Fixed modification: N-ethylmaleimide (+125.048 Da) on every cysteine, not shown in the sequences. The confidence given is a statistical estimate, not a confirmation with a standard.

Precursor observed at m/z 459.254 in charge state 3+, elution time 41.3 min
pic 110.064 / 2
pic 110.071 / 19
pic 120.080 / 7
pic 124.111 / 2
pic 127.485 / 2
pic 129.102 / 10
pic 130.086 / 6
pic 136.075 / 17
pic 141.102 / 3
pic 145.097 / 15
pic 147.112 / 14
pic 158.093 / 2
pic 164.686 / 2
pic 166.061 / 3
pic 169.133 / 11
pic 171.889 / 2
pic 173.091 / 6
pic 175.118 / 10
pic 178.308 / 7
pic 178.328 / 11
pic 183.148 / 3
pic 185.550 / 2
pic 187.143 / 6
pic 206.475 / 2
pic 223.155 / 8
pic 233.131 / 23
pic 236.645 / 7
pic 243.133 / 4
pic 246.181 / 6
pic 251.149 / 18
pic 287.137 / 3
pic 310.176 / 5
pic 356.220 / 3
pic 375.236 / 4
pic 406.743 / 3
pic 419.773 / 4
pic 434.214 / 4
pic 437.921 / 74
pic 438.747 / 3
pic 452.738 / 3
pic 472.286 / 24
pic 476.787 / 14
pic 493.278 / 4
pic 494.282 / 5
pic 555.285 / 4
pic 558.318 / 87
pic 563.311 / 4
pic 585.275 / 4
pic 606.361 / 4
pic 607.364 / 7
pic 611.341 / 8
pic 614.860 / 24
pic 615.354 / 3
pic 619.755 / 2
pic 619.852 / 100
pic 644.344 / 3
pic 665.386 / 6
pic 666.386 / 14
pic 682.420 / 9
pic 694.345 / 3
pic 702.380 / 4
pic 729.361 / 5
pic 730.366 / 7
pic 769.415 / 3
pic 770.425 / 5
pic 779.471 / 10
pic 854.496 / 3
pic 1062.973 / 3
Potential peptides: {"M[+15.9949]LYNRPLPISR": 0.99}
Chemical formula: C61H102N18O16S | Bonds covered: 7 of 10 | Neutral mass: 1374.740 Da
Peak identities:
136.075	imm. Y
158.093	y1-17
175.118	y1
233.131	a2
236.645	y4(2+)
375.236	y3
434.214	int. YNR
437.921	parent-64(3+)
452.738	b7(2+)
472.286	y4
476.787	y8(2+)
558.318	y9(2+)
614.860	y10(2+)
665.386	y6-17
682.420	y6

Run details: Species in the dataset: Yarrowia lipolytica and Rhodotorula toruloides. The sample: strain: IFO0880; material: cells; method: label-free data-dependent acquisition, Orbitrap Fusion Lumos. Protein cleavage by trypsin. Spectra were acquired by HCD fragmentation.